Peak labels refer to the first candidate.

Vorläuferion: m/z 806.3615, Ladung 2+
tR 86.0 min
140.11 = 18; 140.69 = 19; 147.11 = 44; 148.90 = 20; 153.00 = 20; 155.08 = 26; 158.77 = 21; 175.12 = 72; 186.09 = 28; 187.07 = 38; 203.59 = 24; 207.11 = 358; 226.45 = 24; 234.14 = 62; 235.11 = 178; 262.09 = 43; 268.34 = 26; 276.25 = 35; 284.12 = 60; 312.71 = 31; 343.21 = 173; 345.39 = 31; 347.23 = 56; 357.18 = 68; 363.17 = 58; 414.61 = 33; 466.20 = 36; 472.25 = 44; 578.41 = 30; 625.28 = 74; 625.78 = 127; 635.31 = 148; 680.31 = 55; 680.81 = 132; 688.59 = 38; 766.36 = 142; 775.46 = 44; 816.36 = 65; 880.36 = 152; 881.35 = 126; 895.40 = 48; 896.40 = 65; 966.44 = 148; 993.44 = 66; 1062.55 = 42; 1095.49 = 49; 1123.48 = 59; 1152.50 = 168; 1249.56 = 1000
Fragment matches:
- y1 +R, 175.12
- y3 +PA, 343.21
- y4 +E, 472.25
- y5 +Y, 635.31
- y6 +M, 766.36
- y7 +E, 895.40
- y8 +A, 966.44
- y9 +E, 1095.49
- y10 +G, 1152.50
- y11 +P, 1249.56
- y11++, 625.28
- b2 +SF, 235.11
- b3 +Q, 363.17
- y12-H2O++, 680.31
- a2, 207.11
- internal PG, 155.08
- internal GE, 187.07
- internal PGE, 284.12
Candidate sequences:
1. SFQPGEAEMYEPAR | confident, 99%
Mods: none
Calculated mass: 1610.7035 Da
Error: +3.1 ppm
Intensity explained: 64%
Backbone bonds with an ion: 11 of 13
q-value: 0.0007
Observed mass: 1610.708 Da
Specificity: one end was not made by the enzyme
Residues the ladder does not order: S1-F2, P12-A13

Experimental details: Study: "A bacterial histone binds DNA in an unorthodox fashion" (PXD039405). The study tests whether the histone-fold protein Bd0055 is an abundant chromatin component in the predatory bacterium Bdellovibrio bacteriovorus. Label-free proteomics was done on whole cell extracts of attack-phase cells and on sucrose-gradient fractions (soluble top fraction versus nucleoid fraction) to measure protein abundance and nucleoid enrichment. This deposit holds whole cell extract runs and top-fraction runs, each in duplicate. Sample details: organism: Bdellovibrio bacteriovorus; material: cells; extract: whole cell extract; method: Q Exactive, HCD, 120 min gradient. Enzyme: trypsin. Frag. method: HCD.